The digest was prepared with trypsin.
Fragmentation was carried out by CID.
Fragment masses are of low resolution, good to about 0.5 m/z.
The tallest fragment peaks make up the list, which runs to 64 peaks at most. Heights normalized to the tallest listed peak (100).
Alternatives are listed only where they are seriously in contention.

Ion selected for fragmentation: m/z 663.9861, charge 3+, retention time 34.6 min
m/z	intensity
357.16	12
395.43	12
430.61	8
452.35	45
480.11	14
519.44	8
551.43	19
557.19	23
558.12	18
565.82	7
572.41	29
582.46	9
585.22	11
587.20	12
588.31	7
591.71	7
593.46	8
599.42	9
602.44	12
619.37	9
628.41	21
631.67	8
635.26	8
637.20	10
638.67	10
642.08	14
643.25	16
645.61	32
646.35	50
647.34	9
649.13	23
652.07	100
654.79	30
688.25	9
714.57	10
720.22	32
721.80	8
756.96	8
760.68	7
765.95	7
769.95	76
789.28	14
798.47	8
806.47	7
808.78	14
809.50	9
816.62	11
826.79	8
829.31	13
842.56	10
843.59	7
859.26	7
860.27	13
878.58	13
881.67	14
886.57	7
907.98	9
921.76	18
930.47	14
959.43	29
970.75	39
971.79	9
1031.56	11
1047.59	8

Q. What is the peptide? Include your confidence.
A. VTC[+57.0215]VNSQAVTTDYVGGYR (99%)

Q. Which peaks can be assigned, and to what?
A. 452.35 y4, 480.11 b9++, 551.43 y5, 565.82 y10++, 572.41 b11-H2O++, 638.67 b12++, 643.25 b6-H2O, 720.22 b13++, 756.96 y14-H2O++, 765.95 y14++, 769.95 b14++, 789.28 b7, 798.47 b15++, 806.47 y15-H2O++, 826.79 b16++, 829.31 y7, 860.27 b8, 886.57 y16-H2O++, 930.47 y8, 959.43 b9, 1031.56 y9

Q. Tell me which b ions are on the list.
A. b7, b8, b9, b12, b13, b14, b15 and b16.